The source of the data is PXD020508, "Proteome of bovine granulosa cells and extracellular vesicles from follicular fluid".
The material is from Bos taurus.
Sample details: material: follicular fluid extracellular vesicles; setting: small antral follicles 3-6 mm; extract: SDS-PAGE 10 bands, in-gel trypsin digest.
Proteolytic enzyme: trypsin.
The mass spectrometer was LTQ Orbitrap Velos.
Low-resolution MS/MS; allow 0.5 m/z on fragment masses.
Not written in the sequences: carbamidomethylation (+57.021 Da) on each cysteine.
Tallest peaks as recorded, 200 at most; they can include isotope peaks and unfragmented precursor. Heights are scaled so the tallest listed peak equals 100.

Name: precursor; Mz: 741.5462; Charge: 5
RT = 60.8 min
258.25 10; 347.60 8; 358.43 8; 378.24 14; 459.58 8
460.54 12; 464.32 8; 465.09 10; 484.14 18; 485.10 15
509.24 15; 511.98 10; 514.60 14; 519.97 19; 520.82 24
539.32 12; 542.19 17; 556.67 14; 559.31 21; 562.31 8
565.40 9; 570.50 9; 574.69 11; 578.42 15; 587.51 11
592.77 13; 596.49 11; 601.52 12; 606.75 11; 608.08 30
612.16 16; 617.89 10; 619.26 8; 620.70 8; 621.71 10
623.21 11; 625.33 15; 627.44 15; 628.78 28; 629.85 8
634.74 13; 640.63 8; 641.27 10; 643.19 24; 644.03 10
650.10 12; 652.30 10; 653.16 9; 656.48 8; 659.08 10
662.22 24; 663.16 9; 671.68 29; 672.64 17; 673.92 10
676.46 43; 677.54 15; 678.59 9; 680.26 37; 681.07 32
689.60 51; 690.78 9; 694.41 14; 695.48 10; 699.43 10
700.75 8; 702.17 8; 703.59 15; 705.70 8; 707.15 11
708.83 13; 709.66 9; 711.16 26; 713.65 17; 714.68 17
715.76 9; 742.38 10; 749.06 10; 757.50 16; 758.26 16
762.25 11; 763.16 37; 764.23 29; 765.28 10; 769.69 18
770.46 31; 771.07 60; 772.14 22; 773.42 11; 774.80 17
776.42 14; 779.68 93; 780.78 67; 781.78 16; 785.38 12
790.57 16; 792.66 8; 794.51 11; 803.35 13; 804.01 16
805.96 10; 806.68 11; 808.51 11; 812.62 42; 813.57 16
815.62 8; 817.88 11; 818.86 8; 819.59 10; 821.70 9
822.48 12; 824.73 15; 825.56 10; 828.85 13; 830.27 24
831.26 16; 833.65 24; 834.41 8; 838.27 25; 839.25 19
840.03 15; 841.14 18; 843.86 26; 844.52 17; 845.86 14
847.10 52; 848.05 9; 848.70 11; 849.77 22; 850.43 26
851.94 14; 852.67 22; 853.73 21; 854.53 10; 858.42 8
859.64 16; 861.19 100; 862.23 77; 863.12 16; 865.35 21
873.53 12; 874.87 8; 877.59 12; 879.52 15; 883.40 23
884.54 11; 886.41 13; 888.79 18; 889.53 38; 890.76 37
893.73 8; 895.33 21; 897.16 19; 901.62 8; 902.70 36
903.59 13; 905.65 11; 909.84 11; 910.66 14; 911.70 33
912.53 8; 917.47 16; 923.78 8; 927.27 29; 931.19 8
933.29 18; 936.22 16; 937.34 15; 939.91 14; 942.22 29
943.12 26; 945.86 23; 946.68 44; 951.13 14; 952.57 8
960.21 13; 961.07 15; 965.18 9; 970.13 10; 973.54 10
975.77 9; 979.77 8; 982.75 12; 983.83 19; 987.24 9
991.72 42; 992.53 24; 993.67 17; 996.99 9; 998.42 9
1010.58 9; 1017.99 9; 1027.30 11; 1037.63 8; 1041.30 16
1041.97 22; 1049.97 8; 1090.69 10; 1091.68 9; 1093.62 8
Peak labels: 539.32 is y4+ | 676.46 is y5+ +H | 464.32 is y7++ +HN | 689.60 is y11++ | 812.62 is y13++ +VM[+15.9949] | 640.63 is b5+ | 779.68 is b13++ | 861.19 is b14++ +Y | 911.70 is b15++ +T | 991.72 is b16++ +C | 1093.62 is y9-H2O+ | 677.54 is y5+ 13C
Candidates:
1) LRVDRNSWQEGDTYTCVVM[+15.9949]HEALHNHYTQK (very strong, 99%)
Precursor mass error: -3.0 ppm | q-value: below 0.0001 | Precursor neutral mass: 3702.695 Da | Order taken from the database: L1-R5, N6-T13, V18-M19, H20-L23, H24-N25, Y27-K30